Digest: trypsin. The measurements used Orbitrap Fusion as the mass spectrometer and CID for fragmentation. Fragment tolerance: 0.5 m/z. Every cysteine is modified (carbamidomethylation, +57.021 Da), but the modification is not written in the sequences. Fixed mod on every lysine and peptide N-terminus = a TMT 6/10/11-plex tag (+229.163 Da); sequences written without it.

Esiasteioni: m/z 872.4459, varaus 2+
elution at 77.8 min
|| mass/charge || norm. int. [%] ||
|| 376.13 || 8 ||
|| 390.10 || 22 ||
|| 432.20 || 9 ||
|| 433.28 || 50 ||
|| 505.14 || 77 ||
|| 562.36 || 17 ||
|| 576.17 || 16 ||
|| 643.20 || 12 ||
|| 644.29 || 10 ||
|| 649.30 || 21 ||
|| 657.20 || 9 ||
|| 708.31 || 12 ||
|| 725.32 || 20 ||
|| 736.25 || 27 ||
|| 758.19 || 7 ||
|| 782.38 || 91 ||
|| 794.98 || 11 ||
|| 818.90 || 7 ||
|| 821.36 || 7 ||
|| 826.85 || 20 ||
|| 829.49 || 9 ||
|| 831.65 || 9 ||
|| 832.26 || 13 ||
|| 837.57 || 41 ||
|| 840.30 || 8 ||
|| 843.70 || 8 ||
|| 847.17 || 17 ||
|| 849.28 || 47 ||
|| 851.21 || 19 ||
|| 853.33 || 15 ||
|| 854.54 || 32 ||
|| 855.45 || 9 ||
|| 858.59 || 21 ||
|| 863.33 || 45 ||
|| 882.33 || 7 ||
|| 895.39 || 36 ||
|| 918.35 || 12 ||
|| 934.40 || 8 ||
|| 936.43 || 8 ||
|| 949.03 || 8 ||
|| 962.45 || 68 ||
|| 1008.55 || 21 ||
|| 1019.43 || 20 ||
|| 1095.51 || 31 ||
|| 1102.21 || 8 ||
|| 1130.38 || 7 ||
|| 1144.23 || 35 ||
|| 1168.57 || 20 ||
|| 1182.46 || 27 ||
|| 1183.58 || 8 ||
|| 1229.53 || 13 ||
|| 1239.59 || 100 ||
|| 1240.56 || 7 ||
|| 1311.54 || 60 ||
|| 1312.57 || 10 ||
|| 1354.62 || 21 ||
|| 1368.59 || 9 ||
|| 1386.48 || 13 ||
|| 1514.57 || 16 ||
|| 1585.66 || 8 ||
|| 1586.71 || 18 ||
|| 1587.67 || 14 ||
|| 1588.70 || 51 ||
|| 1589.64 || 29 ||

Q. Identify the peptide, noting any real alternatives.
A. CDACLLGYEGK
Confidence: 99%

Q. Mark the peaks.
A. 1239.59 is y9; 782.38 is y5; 505.14 is b2; 962.45 is b6; 1311.54 is b9; 433.28 is y2; 849.28 is b5; 863.33 is precursor-H2O^2; 895.39 is y6; 1182.46 is b8; 736.25 is b4; 390.10 is b1; 1354.62 is y10; 1008.55 is y7; 725.32 is y4; 1019.43 is b7; 1168.57 is y8; 562.36 is y3; 576.17 is b3; 708.31 is y4-NH3 or a4; 1312.57 is b9 13C; 1368.59 is b10; 934.40 is a6; 376.13 is y1; 1183.58 is b8 13C; 1240.56 is y9 13C; 821.36 is a5

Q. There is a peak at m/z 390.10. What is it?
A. The signal at m/z 390.10 corresponds to b1, namely the first residue (C), charge 1+.